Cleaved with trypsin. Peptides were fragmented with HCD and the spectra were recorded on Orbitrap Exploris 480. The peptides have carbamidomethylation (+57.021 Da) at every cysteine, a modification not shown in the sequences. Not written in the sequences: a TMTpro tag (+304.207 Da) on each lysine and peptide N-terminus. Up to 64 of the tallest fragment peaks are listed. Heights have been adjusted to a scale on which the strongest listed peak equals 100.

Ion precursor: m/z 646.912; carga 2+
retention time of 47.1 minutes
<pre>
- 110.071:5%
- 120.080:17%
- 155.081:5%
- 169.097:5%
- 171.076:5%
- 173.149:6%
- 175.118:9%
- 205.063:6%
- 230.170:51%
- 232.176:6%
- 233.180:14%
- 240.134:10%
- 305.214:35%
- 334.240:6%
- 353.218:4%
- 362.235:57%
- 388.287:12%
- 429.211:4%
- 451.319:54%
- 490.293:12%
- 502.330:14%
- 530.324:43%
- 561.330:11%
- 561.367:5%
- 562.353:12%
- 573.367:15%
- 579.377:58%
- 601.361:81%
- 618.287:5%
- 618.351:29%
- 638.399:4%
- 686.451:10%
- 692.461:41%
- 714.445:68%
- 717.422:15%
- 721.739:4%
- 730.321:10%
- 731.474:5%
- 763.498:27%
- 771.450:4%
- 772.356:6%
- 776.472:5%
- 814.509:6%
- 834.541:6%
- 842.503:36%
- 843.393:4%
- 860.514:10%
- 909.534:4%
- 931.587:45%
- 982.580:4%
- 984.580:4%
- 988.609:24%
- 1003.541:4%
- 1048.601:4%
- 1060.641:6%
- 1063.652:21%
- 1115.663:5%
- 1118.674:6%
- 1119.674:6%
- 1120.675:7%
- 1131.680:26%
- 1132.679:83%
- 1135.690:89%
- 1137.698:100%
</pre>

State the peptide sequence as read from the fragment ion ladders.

Precursor record: m/z 646.912 | charge 2+ | neutral mass 1291.809 Da.

Stepping through the y ions from the C-terminus, beginning from water plus a proton (19.018):
y1 451.319: +432.301 = K(+304.21)
y2 579.377: +128.058 = Q
y3 692.461: +113.084 = L/I
y4 763.498: +71.037 = A
y5 834.541: +71.043 = A
y6 931.587: +97.046 = P
Whole peptide (MH+) minus the last y ion: 361.23 = G with the terminal +304.21

b series | from N-terminus | start H+ (1.007):
b1 362.235: +361.228 = G with the terminal +304.21
b3 530.324: +168.089 = a gap that may be A + P (this step gives no order)
b4 601.361: +71.037 = A
b5 714.445: +113.084 = L/I
b6 842.503: +128.058 = Q
Remainder from the last b ion to MH+ minus water: 432.30 = K(+304.21)

The match is GPAAIQK (calculated mass 1291.811 Da). Telling L from I takes more than these masses.

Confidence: 99%
Ion assignments:
m/z 169.097: int(PA)
m/z 240.134: int(PAA)
m/z 305.214: intact tag
m/z 334.240: a1
m/z 353.218: int(PAAI)
m/z 362.235: b1
m/z 451.319: y1
m/z 502.330: a3
m/z 530.324: b3
m/z 561.367: y2-H2O
m/z 562.353: y2-NH3
m/z 573.367: a4
m/z 579.377: y2
m/z 601.361: b4
m/z 638.399: precursor-NH3++
m/z 686.451: a5
m/z 692.461: y3
m/z 714.445: b5
m/z 763.498: y4
m/z 814.509: a6
m/z 834.541: y5
m/z 842.503: b6
m/z 931.587: y6